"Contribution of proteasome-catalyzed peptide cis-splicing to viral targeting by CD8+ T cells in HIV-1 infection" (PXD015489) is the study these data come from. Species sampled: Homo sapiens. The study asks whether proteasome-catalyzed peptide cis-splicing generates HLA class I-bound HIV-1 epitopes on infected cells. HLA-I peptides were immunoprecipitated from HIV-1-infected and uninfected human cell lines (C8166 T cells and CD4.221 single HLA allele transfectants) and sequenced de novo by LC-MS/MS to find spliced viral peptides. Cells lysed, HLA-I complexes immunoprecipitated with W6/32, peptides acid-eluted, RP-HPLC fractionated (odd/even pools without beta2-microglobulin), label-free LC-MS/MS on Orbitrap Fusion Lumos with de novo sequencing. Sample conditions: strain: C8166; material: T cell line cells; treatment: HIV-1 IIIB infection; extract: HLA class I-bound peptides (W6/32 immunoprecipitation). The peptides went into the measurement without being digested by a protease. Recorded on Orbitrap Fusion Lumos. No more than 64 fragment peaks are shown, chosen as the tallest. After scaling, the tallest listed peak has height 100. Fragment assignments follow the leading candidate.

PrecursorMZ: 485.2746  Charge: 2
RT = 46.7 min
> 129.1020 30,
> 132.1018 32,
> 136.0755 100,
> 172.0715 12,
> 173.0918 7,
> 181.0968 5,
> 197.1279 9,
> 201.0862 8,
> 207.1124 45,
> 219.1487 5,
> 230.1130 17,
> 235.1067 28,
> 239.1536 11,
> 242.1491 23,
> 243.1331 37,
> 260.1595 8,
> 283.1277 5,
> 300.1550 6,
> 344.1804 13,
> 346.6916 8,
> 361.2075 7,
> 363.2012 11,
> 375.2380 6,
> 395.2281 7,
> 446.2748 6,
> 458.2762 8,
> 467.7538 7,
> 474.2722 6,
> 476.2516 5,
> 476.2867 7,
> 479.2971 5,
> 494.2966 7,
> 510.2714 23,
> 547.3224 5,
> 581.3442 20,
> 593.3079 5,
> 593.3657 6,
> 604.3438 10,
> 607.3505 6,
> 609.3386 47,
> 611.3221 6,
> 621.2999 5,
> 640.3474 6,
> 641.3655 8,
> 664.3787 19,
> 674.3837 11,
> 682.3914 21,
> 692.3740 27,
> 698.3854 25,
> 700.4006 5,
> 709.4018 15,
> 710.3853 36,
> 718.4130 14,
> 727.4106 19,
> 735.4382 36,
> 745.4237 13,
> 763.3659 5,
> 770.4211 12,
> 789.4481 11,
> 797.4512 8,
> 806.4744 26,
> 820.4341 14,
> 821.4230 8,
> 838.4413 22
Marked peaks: 132.10 = y_1, 260.16 = y_2, 361.21 = y_3, 735.44 = y_6, 806.47 = y_7, 235.11 = b_2, 363.20 = b_3, 510.27 = b_4, 609.34 = b_5, 710.39 = b_6, 838.44 = b_7, 242.15 = y_2-H2O, 243.13 = y_2-NH3, 344.18 = y_3-NH3, 718.41 = y_6-NH3, 789.45 = y_7-NH3, 395.23 = y_7-NH3++, 692.37 = b_6-H2O, 346.69 = b_6-H2O++, 820.43 = b_7-H2O, 821.42 = b_7-NH3, 207.11 = a_2, 581.34 = a_5, 682.39 = a_6, 230.11 = internal-TQ, 375.24 = internal-KFV, 446.27 = internal-AKFV, 476.25 = internal-FVTQ, 476.29 = internal-KFVT, 136.08 = imm Y
Best candidate: YAKFVTQL
How sure: secure, 99%
Mods: none; Chemical formula: C47H72N10O12; Theoretical neutral mass: 968.5331 Da; Precursor mass error: +1.6 ppm; Backbone bonds with an ion: 7 of 7; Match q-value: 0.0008; Species: Homo sapiens; Precursor neutral mass: 968.535 Da; Residues the ladder does not order: none